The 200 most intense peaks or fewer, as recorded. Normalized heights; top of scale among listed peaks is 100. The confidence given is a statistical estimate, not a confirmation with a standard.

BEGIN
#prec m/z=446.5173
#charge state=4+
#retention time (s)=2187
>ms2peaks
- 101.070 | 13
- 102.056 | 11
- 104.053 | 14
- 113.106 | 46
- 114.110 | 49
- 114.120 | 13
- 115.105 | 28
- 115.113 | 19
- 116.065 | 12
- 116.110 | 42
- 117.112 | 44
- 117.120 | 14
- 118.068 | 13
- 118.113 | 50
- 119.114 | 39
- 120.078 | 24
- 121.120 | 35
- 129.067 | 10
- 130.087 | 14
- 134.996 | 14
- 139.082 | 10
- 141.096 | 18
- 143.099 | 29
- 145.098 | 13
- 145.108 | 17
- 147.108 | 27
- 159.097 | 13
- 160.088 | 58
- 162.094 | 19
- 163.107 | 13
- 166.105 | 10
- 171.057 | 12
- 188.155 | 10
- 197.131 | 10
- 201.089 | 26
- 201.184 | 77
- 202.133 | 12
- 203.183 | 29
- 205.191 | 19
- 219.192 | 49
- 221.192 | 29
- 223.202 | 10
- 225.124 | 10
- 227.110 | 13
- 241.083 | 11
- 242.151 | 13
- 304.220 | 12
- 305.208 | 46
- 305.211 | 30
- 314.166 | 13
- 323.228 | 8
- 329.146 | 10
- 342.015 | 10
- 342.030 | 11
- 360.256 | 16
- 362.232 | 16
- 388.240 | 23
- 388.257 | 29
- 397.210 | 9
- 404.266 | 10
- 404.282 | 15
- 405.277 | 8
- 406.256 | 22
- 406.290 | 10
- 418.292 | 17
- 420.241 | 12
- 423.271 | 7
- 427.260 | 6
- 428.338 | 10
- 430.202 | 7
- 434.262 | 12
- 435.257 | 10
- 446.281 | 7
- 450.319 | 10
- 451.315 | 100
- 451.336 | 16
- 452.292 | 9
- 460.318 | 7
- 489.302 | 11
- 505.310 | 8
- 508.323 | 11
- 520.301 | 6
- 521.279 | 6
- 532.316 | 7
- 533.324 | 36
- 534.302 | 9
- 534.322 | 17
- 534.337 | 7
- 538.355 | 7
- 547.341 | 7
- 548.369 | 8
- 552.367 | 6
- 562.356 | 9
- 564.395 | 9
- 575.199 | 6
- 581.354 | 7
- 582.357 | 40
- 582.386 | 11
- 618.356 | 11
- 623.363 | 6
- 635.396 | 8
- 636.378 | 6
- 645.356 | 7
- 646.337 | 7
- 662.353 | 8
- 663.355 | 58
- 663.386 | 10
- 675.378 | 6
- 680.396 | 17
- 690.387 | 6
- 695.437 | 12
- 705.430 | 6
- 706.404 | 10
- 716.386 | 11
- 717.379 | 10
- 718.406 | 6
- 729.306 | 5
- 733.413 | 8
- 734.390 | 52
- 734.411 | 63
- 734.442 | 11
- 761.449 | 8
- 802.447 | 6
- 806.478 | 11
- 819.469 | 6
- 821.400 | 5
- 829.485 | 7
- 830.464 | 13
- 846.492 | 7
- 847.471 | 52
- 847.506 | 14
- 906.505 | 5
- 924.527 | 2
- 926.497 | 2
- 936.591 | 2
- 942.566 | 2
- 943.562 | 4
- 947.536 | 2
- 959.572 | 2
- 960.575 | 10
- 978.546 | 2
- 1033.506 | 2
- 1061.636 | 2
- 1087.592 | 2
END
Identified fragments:
m/z 451.315: y1 +K[+304.2054]
m/z 582.357: y2 +M
m/z 695.437: y3 +I
m/z 936.591: y5 +IQ
m/z 406.256: b1 +[+304.2054]-T
m/z 663.355: b3 +QE
m/z 734.390: b4 +A
m/z 847.471: b5 +I
m/z 806.478: y4-17
m/z 680.396: y9-18^2+
m/z 645.356: b3-18
m/z 646.337: b3-17
m/z 716.386: b4-18
m/z 314.166: int. EAI
m/z 329.146: int. QEA
m/z 101.070: Q immonium
m/z 104.053: M immonium
m/z 305.211: whole tag
m/z 113.106: reporter ion
m/z 114.110: reporter ion
m/z 114.120: reporter ion
m/z 115.105: reporter ion
m/z 115.113: reporter ion
m/z 116.110: reporter ion
m/z 117.112: reporter ion
m/z 117.120: reporter ion
m/z 118.113: reporter ion
m/z 119.114: reporter ion
m/z 121.120: reporter ion
Peptide call: [+304.2054]-TQEAIIQIMK[+304.2054] (prob. 99%)
Chemical formula: C65[13C]14H139N19[15N]2O22S
Precursor mass error: -7.5 ppm
Intensity explained: 36%
Protein: Cullin-5 (Cul5, Q9D5V5)
Position in protein: 715-724
Protein's organism: Mus musculus
Measured neutral mass: 1782.040 Da

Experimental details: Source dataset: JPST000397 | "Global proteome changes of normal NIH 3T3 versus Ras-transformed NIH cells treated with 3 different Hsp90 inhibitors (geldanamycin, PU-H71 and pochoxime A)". The sample was prepared from Mus musculus. Sample conditions: material: cultured fibroblast cells; time: 24 h treatment; medium: DMEM with 10% fetal bovine serum; mixed in run: normal NIH-3T3 and Ras-transformed NIH-3T3 cells treated with vehicle (DMSO), geldanamycin, PU-H71 or pochoxime A. Enzymatic digestion was performed using trypsin. Instrument: TripleTOF 5600.